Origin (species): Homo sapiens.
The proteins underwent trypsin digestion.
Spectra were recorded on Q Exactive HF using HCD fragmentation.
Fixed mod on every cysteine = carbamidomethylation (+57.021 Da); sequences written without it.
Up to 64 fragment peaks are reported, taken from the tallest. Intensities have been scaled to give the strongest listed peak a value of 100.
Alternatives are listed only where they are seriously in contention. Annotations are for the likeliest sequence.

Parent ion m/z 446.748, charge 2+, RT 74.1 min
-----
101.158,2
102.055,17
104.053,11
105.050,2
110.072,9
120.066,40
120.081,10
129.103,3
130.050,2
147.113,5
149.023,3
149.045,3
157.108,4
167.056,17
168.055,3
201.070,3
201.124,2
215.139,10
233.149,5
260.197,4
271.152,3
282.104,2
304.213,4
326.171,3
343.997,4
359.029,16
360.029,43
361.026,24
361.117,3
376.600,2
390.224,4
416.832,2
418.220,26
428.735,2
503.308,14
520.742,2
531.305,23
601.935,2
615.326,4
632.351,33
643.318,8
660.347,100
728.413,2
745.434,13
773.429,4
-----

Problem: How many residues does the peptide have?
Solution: It has 7 residues.

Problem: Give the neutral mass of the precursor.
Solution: Using (m/z − 1.00728) × 2, the mass is 891.481 Da.

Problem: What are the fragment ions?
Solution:
120.066,y1 +T
233.149,y2 +L
271.152,b2 +RN
418.220,b3 +F
531.305,b4 +L
660.347,b5 +E
773.429,b6 +L
102.055,y1-H2O
215.139,y2-H2O
643.318,b5-NH3
390.224,a3
503.308,a4
632.351,a5
745.434,a6
120.081,immonium F

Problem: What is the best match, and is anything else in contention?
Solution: RNFLELT, confident

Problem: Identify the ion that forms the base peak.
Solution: m/z: 660.347 | Ion: b5 | Description: the first 5 residues (RNFLE), charge 1+

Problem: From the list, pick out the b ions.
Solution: b2, b3, b4, b5 and b6.